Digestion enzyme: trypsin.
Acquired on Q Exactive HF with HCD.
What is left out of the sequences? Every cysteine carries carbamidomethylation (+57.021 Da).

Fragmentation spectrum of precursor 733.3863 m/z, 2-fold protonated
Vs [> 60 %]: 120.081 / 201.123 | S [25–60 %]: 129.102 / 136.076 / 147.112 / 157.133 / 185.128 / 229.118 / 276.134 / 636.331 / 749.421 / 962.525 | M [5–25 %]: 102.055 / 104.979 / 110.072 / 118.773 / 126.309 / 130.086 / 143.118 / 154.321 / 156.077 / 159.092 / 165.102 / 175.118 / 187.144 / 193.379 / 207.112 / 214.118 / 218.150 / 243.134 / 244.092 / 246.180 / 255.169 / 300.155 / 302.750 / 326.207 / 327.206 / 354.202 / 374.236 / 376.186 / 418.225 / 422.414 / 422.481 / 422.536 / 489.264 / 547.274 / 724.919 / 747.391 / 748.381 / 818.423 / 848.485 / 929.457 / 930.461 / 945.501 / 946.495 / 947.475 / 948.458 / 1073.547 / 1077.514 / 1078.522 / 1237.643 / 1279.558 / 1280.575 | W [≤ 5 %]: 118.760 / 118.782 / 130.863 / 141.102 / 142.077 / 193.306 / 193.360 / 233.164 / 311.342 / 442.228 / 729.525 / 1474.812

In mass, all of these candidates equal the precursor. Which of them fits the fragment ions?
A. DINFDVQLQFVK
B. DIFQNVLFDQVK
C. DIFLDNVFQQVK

Final answer: B, DIFQNVLFDQVK. The b and y ions that match come to 5 for A, 11 for B and 7 for C.

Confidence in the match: very strong
Ion assignments: 120.08 -> F immonium, 129.10 -> y1-H2O+, 130.09 -> y1-NH3+, 147.11 -> y1+, 201.12 -> a2+, 214.12 -> int. NV, 229.12 -> b2+, 244.09 -> int. DQ, 246.18 -> y2+, 276.13 -> int. FQ, 374.24 -> y3+, 376.19 -> b3+, 489.26 -> y4+, 636.33 -> y5+, 749.42 -> y6+, 848.49 -> y7+, 945.50 -> y8-NH3+, 962.53 -> y8+, 1073.55 -> y9-NH3+, 1237.64 -> y10+
Probably mixed in: ALDSMQASLEAEAK, 2+, precursor 732.36. Ions: 185.13 -> b2+, 218.15 -> y2+, 300.16 -> b3+, 418.23 -> y4+, 818.42 -> y8+, 1077.51 -> y10+